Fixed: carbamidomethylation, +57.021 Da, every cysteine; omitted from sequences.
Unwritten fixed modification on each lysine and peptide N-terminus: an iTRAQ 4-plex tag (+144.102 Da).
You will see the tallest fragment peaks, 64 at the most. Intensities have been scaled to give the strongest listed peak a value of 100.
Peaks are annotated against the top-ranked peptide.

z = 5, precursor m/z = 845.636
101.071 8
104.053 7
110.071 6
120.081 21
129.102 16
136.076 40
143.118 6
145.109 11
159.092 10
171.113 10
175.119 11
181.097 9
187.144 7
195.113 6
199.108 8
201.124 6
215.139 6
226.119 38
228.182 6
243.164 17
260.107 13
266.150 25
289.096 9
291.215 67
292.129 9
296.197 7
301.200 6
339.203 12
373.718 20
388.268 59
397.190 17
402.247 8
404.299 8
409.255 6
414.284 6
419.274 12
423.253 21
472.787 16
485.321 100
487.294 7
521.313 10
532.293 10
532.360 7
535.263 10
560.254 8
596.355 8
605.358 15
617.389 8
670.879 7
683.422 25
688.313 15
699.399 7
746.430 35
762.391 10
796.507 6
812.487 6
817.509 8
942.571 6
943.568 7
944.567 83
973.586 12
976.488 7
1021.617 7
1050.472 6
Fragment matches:
291.215: y1 +K
388.268: y2 +P
485.321: y3 +P
243.164: y3++
683.422: y5 +PT
796.507: y6 +L
1021.617: y8 +PQ
617.389: b3 +KAE
746.430: b4 +E
373.718: b4++
423.253: b5++ +V
944.567: b6 +V
472.787: b6++
521.313: b7++ +P
605.358: b9++ +PA
670.879: b10++ +M
976.488: y16-NH3++
596.355: b9-H2O++
143.118: internal GL-CO
171.113: internal GL
181.097: internal PT-H2O
195.113: internal PP
199.108: internal PT
226.119: internal PQ
260.107: internal VC
266.150: internal PPA
289.096: internal CQ
292.129: internal YQ
296.197: internal VVP
339.203: internal PQL
397.190: internal PPAM
560.254: internal PPAMY
688.313: internal PPAMYQ
101.071: imm. Q
104.053: imm. M
120.081: imm. F
136.076: imm. Y
145.109: intact tag
Call: KAEEVVPPAMYQFSQYVCQQTGLEMPQLPTPPK
Estimated confidence: 90%
Modifications: only the fixed ones
Monoisotopic mass: 4223.1471 Da
Share of listed intensity explained: 79%
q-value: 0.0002
From protein: MICOS complex subunit MIC13 (Micos13, Q8R404)
Location: 43-75
Species: Mus musculus
Residues whose order the peaks leave open: K1-E3, P8-A9, Y11-M25, P26-Q27, P29-T30

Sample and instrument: The sample is from Mus musculus. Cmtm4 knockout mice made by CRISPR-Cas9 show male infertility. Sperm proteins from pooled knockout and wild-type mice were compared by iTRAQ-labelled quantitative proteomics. Proteolysis: trypsin. Measured on Q Exactive.